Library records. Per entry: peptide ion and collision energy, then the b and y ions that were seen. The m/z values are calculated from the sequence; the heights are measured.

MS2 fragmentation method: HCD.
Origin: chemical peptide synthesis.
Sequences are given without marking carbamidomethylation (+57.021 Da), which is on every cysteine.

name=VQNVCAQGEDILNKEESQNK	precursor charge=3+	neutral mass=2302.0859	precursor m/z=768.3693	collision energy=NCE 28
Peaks
147.11; 1.6 <y1+>
228.13; 56.3 <b2+>
261.16; 6.0 <y2+>
342.18; 36.5 <b3+>
441.25; 15.0 <b4+>
476.25; 7.3 <y4+>
545.28; 1.8 <y9++>
601.82; 5.9 <y10++>
605.29; 6.0 <y5+>
659.34; 4.2 <y11++>
734.33; 6.8 <y6+>
752.37; 18.9 <y13++>
816.40; 13.9 <y14++>
851.92; 29.9 <y15++>
862.43; 5.3 <y7+>
931.93; 91.0 <y16++>
976.47; 10.0 <y8+>
981.47; 29.3 <y17++>
1038.49; 100.0 <y18++>
1089.55; 8.4 <y9+>
1102.52; 2.5 <y19++>
1202.64; 2.2 <y10+>
1317.66; 4.6 <y11+>
1503.73; 4.8 <y13+>
//

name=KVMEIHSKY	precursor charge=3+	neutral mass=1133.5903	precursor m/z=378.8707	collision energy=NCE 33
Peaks
182.08; 54.0 <y1+>
199.11; 4.5 <y3++>
228.17; 3.3 <b2+>
267.64; 40.6 <y4++>
310.18; 41.9 <y2+>
324.18; 17.4 <y5++>
359.21; 7.9 <b3+>
369.70; 4.0 <b6++>
397.21; 62.4 <y3+>
413.22; 3.4 <b7++>
454.22; 31.3 <y7++>
488.25; 17.4 <b4+>
503.75; 7.5 <y8++>
534.27; 100.0 <y4+>
601.34; 10.5 <b5+>
647.35; 39.0 <y5+>
776.39; 53.8 <y6+>
825.43; 6.1 <b7+>
907.43; 47.3 <y7+>
//

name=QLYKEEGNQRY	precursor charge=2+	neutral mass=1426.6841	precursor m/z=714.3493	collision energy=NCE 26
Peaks
242.15; 36.3 <b2+>
405.21; 23.4 <b3+>
512.25; 37.7 <y8++>
580.28; 11.8 <y4+>
593.78; 67.7 <y9++>
623.81; 21.0 <b10++>
637.31; 42.8 <y5+>
650.32; 33.5 <y10++>
662.35; 12.4 <b5+>
766.35; 68.2 <y6+>
791.39; 9.8 <b6+>
895.39; 100.0 <y7+>
1023.49; 62.3 <y8+>
1186.55; 91.1 <y9+>
1299.63; 9.3 <y10+>
//

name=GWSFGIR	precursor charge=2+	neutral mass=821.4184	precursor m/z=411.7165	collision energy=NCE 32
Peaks
175.12; 12.4 <y1+>
244.11; 22.9 <b2+>
246.65; 0.3 <y4++>
288.20; 2.5 <y2+>
331.14; 1.1 <b3+>
345.22; 18.2 <y3+>
492.29; 18.1 <y4+>
579.32; 100.0 <y5+>
//

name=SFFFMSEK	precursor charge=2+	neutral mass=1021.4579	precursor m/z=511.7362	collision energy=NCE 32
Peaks
147.11; 8.1 <y1+>
235.11; 31.6 <b2+>
276.16; 7.6 <y2+>
363.19; 32.5 <y3+>
382.18; 4.5 <b3+>
394.69; 2.1 <y6++>
494.23; 35.0 <y4+>
641.30; 49.3 <y5+>
788.36; 100.0 <y6+>
935.43; 3.1 <y7+>
//

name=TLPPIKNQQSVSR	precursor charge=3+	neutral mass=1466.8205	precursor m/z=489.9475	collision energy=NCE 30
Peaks
175.12; 2.3 <y1+>
215.14; 11.1 <b2+>
262.15; 3.2 <y2+>
361.22; 3.7 <y3+>
448.25; 13.8 <y4+>
473.76; 13.1 <y8++>
530.30; 7.0 <y9++>
576.31; 5.3 <y5+>
578.83; 70.8 <y10++>
627.35; 100.0 <y11++>
704.37; 3.7 <y6+>
818.41; 11.4 <y7+>
946.51; 7.2 <y8+>
1059.59; 3.2 <y9+>
1156.64; 1.9 <y10+>
//

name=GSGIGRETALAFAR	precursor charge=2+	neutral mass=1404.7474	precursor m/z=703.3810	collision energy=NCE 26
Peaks
175.12; 100.0 <y1+>
246.16; 10.3 <y2+>
315.17; 10.3 <b4+>
393.22; 12.0 <y3+>
464.26; 16.7 <y4+>
507.27; 12.8 <b11++>
528.29; 16.1 <b6+>
546.30; 9.1 <y10++>
580.81; 10.0 <b12++>
602.84; 5.3 <y11++>
631.35; 12.6 <y12++>
648.38; 13.9 <y6+>
657.33; 18.4 <b7+>
674.87; 16.9 <y13++>
749.43; 37.4 <y7+>
829.42; 9.5 <b9+>
878.47; 28.9 <y8+>
942.50; 22.2 <b10+>
1013.54; 38.3 <b11+>
1160.61; 21.7 <b12+>
1231.64; 34.5 <b13+>
//